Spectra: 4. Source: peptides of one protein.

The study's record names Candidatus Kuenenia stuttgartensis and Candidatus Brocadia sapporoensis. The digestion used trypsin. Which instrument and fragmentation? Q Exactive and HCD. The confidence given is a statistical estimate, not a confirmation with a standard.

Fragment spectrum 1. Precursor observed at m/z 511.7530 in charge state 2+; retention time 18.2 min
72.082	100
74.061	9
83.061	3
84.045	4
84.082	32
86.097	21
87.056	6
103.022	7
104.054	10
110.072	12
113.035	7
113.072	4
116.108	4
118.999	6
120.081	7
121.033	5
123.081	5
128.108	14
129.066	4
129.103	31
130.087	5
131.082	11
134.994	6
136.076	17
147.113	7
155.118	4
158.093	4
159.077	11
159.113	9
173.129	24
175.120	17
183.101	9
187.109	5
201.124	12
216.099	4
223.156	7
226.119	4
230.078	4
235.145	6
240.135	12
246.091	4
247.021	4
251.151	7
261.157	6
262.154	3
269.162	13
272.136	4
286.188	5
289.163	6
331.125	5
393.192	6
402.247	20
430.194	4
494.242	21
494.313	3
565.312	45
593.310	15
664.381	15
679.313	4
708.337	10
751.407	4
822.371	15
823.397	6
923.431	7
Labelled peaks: {"y(1) +R": 175.12, "y(2) +S": 262.15, "y(3) +M": 393.19, "y(4) +T": 494.24, "y(5) +V": 593.31, "y(6) +D": 708.34, "y(7) +N": 822.37, "y(8) +T": 923.43, "b(2) +VT": 201.12, "b(4) +ND": 430.19, "y(1)-NH3": 158.09, "a(2)": 173.13, "TND internal": 331.13, "immonium V": 72.08, "immonium T": 74.06, "immonium N": 87.06, "immonium M": 104.05}
Call: VTNDVTMSR (confidence 99%)

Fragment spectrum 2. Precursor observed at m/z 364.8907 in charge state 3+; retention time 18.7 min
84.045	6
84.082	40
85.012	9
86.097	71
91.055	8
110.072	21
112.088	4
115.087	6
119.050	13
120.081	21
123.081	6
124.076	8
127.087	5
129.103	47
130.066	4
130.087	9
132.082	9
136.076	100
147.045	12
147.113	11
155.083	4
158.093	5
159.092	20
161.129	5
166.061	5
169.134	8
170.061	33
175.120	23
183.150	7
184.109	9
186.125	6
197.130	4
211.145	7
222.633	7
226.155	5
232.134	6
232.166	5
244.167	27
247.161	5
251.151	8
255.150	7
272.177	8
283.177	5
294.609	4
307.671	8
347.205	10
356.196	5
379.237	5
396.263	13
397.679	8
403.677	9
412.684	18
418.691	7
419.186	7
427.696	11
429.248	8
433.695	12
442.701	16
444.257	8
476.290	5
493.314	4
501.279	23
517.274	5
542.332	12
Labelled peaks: {"y(1) +R": 175.12, "y(3) +TA": 347.21, "y(4) +P": 444.26, "y(4)++": 222.63, "y(5) +G": 501.28, "b(2) +GK": 186.13, "b(3) +P": 283.18, "b(4) +L": 396.26, "b(5) +P": 493.31, "b(5)++": 247.16, "y(1)-NH3": 158.09, "b(4)-NH3": 379.24, "b(5)-NH3": 476.29, "immonium K-NH3": 84.08, "immonium L/I": 86.10, "immonium R-NH3": 112.09}
Call: GKPLPVGPTAR (confidence 99%)

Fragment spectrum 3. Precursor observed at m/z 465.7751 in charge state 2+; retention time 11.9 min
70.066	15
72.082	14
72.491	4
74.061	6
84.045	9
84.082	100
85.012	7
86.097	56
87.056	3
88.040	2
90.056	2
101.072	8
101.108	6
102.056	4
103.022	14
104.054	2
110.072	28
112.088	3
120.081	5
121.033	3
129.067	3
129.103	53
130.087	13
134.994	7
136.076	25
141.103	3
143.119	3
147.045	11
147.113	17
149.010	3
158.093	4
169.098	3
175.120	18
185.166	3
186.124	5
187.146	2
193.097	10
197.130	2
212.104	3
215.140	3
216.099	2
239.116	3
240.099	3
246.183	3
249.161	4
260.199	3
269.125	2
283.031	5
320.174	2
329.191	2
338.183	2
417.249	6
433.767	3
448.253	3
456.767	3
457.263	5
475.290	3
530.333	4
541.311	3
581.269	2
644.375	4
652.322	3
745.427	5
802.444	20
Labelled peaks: {"y(1) +R": 175.12, "y(3) +LE": 417.25, "y(4) +I": 530.33, "y(5) +N": 644.38, "y(6) +T": 745.43, "y(7) +G": 802.44, "b(2) +KG": 186.12, "y(1)-NH3": 158.09, "b(2)-NH3": 169.10, "a(1)": 101.11, "precursor-H2O++": 456.77, "precursor-NH3++": 457.26, "immonium T": 74.06, "immonium E-H2O": 84.05, "immonium K-NH3": 84.08, "immonium L/I": 86.10, "immonium N": 87.06, "immonium E": 102.06, "immonium R-NH3": 112.09}
Call: KGTNILER (confidence 99%)

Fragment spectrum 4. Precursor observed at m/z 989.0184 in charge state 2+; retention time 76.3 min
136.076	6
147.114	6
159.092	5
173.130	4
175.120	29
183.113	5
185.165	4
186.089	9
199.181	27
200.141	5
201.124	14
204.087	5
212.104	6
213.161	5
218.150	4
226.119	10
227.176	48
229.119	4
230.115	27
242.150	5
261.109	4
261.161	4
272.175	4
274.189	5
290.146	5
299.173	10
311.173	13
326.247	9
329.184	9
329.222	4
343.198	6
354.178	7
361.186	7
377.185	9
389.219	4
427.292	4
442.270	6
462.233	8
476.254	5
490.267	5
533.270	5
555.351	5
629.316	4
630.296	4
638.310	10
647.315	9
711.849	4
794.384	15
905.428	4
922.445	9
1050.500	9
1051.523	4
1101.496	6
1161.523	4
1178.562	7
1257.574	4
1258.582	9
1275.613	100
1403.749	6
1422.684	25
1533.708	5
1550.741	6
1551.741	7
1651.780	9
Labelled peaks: {"y(1) +R": 175.12, "y(2) +D": 290.15, "y(3) +A": 361.19, "y(4) +T": 462.23, "y(5) +A": 533.27, "y(6) +N": 647.32, "y(7) +F": 794.38, "y(8) +Q": 922.45, "y(9) +Q": 1050.50, "y(10) +Q": 1178.56, "y(11) +P": 1275.61, "y(11)++": 638.31, "y(12) +F": 1422.68, "y(12)++": 711.85, "y(13) +Q": 1550.74, "y(14) +T": 1651.78, "b(2) +LL": 227.18, "b(3) +V": 326.25, "b(4) +T": 427.29, "b(5) +Q": 555.35, "y(10)-NH3": 1161.52, "y(11)-NH3": 1258.58, "y(13)-NH3": 1533.71, "a(2)": 199.18, "VT-CO internal": 173.13, "VT-H2O internal": 183.11, "LV-CO internal": 185.17, "NA internal": 186.09, "VT internal": 201.12, "TQ-H2O internal": 212.10, "LV internal": 213.16, "PQ internal": 226.12, "TQ internal": 230.12, "VTQ-H2O internal": 311.17, "VTQ internal": 329.18, "PQQ internal": 354.18, "TQF internal": 377.19, "LVTQ internal": 442.27, "VTQF internal": 476.25, "y(13) 13C": 1551.74}
Call: LLVTQFPQQQFNATADR (confidence 99%)

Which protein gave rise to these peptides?
Diheme cytochrome c (KsCSTR_31120, Q1Q516, Kuenenia stuttgartiensis).

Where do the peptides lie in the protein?
VTNDVTMSR (87-95), GKPLPVGPTAR (96-106), LLVTQFPQQQFNATADR (219-235), KGTNILER (320-327).

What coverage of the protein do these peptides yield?
Of the 469 residues in the protein, the peptides cover 45, or 10%.